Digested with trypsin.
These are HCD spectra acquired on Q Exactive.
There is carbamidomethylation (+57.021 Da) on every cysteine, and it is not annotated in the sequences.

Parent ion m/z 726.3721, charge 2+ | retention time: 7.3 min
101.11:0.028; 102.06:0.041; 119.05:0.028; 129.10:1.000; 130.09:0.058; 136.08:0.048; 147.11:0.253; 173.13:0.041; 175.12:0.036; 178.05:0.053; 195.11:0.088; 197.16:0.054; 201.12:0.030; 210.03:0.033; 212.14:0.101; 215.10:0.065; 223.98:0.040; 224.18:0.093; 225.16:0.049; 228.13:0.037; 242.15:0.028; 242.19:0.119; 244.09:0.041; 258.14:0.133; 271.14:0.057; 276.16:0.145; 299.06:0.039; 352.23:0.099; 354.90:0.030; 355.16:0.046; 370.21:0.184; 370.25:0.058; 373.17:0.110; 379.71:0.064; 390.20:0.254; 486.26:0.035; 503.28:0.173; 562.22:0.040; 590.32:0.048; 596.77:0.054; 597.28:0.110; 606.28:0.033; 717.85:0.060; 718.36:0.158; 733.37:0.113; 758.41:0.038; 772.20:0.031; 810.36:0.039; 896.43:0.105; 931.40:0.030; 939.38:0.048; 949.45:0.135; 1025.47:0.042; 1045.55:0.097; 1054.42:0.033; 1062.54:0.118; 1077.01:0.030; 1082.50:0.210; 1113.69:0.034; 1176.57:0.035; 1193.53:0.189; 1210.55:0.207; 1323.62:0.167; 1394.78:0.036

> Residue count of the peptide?
12 residues long.

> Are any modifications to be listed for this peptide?
No, none.

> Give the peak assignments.
  101.11 a1
  102.06 immonium E
  129.10 y1-H2O
  130.09 y1-NH3
  136.08 immonium Y
  147.11 y1
  224.18 b2-H2O
  225.16 b2-NH3
  228.13 LN internal
  242.15 LQ internal
  242.19 b2
  244.09 NE internal
  258.14 y2-H2O
  276.16 y2
  352.23 b3-H2O
  370.25 b3
  373.17 y3-NH3
  390.20 y3
  486.26 y4-NH3
  503.28 y4
  596.77 y10-H2O++
  597.28 y10-NH3++
  717.85 prec-NH3++
  733.37 y6
  896.43 y7
  949.45 b8
  1025.47 y8
  1062.54 b9
  1082.50 y9
  1176.57 b10
  1193.53 y10-NH3
  1210.55 y10

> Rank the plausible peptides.
KLQGEYTELNEK (confidence 99%)

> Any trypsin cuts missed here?
The enzyme failed to cut after K1, giving a count of 1.

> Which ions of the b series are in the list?
b2, b3, b8, b9 and b10.

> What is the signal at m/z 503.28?
The ion at m/z 503.28 is y4, corresponding to the last 4 residues (LNEK), charge 1+.

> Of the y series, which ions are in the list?
y1, y2, y3, y4, y6, y7, y8, y9 and y10.